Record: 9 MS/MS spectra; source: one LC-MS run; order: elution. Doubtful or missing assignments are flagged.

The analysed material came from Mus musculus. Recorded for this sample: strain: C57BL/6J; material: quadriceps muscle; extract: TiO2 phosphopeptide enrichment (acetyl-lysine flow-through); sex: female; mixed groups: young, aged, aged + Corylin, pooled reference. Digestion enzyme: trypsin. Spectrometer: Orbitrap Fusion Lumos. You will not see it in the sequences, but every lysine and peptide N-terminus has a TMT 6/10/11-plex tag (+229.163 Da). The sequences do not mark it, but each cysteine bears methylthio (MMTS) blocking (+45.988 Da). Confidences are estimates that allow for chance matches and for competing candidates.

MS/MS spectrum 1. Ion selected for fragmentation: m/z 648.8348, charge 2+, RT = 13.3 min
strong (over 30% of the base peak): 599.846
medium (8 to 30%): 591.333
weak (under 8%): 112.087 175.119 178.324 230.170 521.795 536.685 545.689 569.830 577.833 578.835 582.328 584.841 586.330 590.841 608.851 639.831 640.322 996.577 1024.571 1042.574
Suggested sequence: T[Phospho]GSRGASPVR
Assignment confidence: very low
Alternatives: TGS[Phospho]RGASPVR [very low]
Matched peaks under the best match:
R-NH3 immonium	112.087
y1	175.119
whole tag	230.170
y6	586.330
parent-H3PO4++	599.846
parent-H2O++	639.831
parent-NH3++	640.322
b9-H3PO4	1024.571

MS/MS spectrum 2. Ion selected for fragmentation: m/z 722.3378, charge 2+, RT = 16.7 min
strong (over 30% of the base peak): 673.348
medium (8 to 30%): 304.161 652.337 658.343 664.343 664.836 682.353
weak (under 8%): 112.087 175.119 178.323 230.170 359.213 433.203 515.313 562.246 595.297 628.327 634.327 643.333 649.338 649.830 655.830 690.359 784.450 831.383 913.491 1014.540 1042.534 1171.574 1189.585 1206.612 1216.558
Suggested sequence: ERISS[Phospho]EEER
Assignment confidence: low
Alternatives: ERIS[Phospho]SEEER [low]
Matched peaks under the best match:
R-NH3 immonium	112.087
y1	175.119
whole tag	230.170
y2	304.161
b1	359.213
y3	433.203
b2	515.313
y4	562.246
parent-H3PO4++	673.348
b5-H3PO4	784.450
y7-H3PO4	831.383
b6-H3PO4	913.491
b7-H3PO4	1042.534
b8-H3PO4	1171.574

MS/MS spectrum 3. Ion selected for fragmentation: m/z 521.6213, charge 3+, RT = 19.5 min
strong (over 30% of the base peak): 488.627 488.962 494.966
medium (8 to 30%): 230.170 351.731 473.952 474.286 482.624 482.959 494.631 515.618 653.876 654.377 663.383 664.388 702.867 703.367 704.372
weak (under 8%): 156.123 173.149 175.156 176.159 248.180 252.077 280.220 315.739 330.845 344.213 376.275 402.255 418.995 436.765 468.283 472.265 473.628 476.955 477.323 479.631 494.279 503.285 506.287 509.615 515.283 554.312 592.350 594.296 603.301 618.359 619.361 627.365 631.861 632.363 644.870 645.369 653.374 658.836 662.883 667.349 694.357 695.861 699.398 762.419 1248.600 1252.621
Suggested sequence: NKY[Phospho]GGEK
Assignment confidence: low
Alternatives: KDTS[Phospho]DTK at M+1 [very low]
Matched peaks under the best match:
whole tag	230.170
b1	344.213
y1	376.275
parent-H3PO4+++	488.962
parent-H2O+++	515.618
b6++	594.296
y4	619.361

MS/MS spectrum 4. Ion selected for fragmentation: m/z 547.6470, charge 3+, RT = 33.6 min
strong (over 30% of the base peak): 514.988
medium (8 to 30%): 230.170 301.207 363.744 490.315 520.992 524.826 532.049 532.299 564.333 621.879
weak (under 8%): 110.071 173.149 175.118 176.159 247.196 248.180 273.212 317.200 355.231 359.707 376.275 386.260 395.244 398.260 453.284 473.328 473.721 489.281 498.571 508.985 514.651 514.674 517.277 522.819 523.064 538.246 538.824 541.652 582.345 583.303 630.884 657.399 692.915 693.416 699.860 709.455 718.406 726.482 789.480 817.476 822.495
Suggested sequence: APPS[Phospho]PGVPPKR
Assignment confidence: high
Modifications: phosphorylation on S4; Monoisotopic mass: 1639.9217 Da; Share of listed intensity explained: 68%
Matched peaks:
y1	175.118
whole tag	230.170
a1	273.212
b1	301.207
y4-NH3++	355.231
y4++	363.744
b2	398.260
y7++	490.315
parent-H3PO4+++	514.988
y8-H3PO4++	524.826
b4-H3PO4	564.333
y10-H3PO4++	621.879
y4-NH3	709.455
b6-H3PO4	718.406
y4	726.482
b7-H3PO4	817.476

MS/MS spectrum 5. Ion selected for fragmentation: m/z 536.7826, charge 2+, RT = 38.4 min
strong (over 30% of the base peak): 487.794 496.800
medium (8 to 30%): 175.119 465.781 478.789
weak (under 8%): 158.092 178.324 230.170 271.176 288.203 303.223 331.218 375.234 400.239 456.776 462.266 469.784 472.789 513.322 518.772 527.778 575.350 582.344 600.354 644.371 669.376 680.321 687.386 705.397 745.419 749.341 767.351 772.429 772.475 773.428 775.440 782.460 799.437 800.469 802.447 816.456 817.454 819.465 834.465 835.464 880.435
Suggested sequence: TS[Phospho]LSSLR
Assignment confidence: high
Modifications: phosphorylation on S2; Monoisotopic mass: 1071.5528 Da; Share of listed intensity explained: 50%
Matched peaks:
y1-NH3	158.092
y1	175.119
whole tag	230.170
y2-NH3	271.176
y2	288.203
a1	303.223
b1	331.218
y3	375.234
b2-H3PO4	400.239
y4	462.266
parent-H3PO4++	487.794
b3-H3PO4	513.322
parent-H2O++	527.778
y5	575.350
b4-H3PO4	600.354
y6-H3PO4	644.371
b4-H2O	680.321
b5-H3PO4	687.386
b5-H2O	767.351
b6-H3PO4	800.469
b6-H2O	880.435

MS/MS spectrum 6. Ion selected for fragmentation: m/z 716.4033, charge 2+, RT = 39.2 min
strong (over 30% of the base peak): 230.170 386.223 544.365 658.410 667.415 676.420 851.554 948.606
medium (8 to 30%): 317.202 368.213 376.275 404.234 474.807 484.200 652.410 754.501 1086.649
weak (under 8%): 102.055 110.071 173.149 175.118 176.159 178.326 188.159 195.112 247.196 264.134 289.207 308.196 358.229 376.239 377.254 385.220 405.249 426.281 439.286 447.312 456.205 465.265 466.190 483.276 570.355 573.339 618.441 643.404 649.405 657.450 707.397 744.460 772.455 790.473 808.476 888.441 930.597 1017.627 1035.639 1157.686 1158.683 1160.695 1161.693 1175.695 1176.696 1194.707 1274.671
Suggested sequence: SS[Phospho]PPPLPAK
Assignment confidence: fairly high
Alternatives: S[Phospho]SPPPLPAK [very low]
Modifications: phosphorylation on S2; Monoisotopic mass: 1430.7940 Da; Share of listed intensity explained: 62%
Matched peaks under the best match:
PP internal	195.112
whole tag	230.170
a1	289.207
PPL internal	308.196
b1	317.202
y1	376.275
b2-H3PO4	386.223
PPPL internal	405.249
y6++	426.281
y2	447.312
a2	456.205
b2-H2O	466.190
y7++	474.807
b3-H3PO4	483.276
b2	484.200
y3	544.365
PPPLPA internal	573.339
y4	657.450
parent-H3PO4++	667.415
parent-H2O++	707.397
y5	754.501
y6	851.554
b6	888.441
y7	948.606
y8-H3PO4	1017.627

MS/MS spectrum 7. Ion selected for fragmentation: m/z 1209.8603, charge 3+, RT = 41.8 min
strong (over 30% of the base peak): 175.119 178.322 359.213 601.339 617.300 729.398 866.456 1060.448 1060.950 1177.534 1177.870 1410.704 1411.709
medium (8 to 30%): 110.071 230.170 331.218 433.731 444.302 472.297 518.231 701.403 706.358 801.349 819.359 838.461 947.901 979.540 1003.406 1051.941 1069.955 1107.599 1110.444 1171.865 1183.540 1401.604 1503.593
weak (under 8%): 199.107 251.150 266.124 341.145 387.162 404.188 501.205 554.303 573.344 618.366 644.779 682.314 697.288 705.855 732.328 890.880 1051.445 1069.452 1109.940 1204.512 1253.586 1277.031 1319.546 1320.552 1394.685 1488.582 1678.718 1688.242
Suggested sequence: ELEQHIQTSDPENFQSEERS[Phospho]DSDVNNDR
Assignment confidence: medium
Alternatives: ELEQHIQTSDPENFQSEERSDS[Phospho]DVNNDR [very low]; ELEQHIQTSDPENFQS[Phospho]EERSDSDVNNDR [very low]
Matched peaks under the best match:
H immonium	110.071
y1	175.119
whole tag	230.170
HI internal	251.150
QH internal	266.124
a1	331.218
PEN internal	341.145
b1	359.213
y3-NH3	387.162
y3	404.188
b5++	433.731
a2	444.302
b2	472.297
y4-NH3	501.205
y4	518.231
b7++	554.303
a3	573.344
b3	601.339
y5	617.300
y11-H3PO4++	644.779
a4	701.403
b10++	705.855
b10++ iso1	706.358
b4	729.398
y6	732.328
y7-H2O	801.349
y7	819.359
a5	838.461
b5	866.456
b6	979.540
y9-H3PO4	1003.406
y18-H3PO4++	1060.448
y18-H3PO4++ iso1	1060.950
b7	1107.599
b18-NH3++	1177.534
b10	1410.704
b10 iso1	1411.709

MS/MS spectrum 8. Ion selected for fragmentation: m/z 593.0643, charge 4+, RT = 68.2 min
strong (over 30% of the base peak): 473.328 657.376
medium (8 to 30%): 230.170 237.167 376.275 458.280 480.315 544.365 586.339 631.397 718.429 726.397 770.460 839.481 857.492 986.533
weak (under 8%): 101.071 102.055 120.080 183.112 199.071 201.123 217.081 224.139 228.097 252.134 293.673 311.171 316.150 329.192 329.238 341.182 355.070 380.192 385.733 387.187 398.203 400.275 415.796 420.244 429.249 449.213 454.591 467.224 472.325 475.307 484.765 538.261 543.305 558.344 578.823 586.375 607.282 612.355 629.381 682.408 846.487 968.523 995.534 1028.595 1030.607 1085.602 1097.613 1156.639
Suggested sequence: VEQALSEVASS[Phospho]LQSSAPK
Assignment confidence: medium
Alternatives: VEQALSEVAS[Phospho]SLQSSAPK [very low]
Matched peaks under the best match:
Q immonium	101.071
E immonium	102.055
LS-H2O internal	183.112
SE-H2O internal	199.071
LS internal	201.123
SE internal	217.081
whole tag	230.170
y2++	237.167
SEV internal	316.150
b1	329.238
y1	376.275
SEVA internal	387.187
b2	458.280
y2	473.328
y3	544.365
a3	558.344
b3	586.339
a4	629.381
y4	631.397
b4	657.376
y5	718.429
b5	770.460
b6-H2O	839.481
y6	846.487
b6	857.492
b7-H2O	968.523
b7	986.533
y8-H3PO4	1028.595
b8	1085.602
b9	1156.639

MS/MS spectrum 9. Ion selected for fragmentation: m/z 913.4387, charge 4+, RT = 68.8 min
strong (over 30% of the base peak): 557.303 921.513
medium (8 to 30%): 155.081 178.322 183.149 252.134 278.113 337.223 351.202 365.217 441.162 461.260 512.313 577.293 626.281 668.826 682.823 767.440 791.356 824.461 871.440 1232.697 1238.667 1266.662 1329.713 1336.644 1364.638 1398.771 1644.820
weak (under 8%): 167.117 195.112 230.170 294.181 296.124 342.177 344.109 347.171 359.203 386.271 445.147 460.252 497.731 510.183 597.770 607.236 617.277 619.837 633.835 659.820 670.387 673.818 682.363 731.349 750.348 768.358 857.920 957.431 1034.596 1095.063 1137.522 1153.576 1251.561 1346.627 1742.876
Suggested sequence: RGS[Phospho]GTPEAEGLPPVGPPPCPS[Phospho]PTLPGPLPTPSR
Assignment confidence: low
Alternatives: RGSGT[Phospho]PEAEGLPPVGPPPCPS[Phospho]PTLPGPLPTPSR [very low]
Matched peaks under the best match:
GP internal	155.081
PP-CO internal	167.117
PP internal	195.112
whole tag	230.170
GPP internal	252.134
PPV internal	294.181
y3-NH3	342.177
PPC internal	344.109
PPVG internal	351.202
y3	359.203
GLPP internal	365.217
b1	386.271
PPPC internal	441.162
y4	460.252
y9++	461.260
b7++	497.731
b3-H3PO4	512.313
y5	557.303
b10-H3PO4++	577.293
b9++	597.770
b10-H2O++	617.277
b10++	626.281
b11-H3PO4++	633.835
y6	670.387
b11-H2O++	673.818
b12-H3PO4++	682.363
b11++	682.823
b12++	731.349
b5-H2O	750.348
y7	767.440
b5	768.358
y8	824.461
b15++	857.920
y17-H3PO4++	871.440
y9	921.513
y10	1034.596
y22-H3PO4++	1095.063
b10-H3PO4	1153.576
y12	1232.697
b10	1251.561
b11-H3PO4	1266.662
a11	1336.644
b11-H2O	1346.627
b11	1364.638
y14-H3PO4	1398.771
y16-H3PO4	1644.820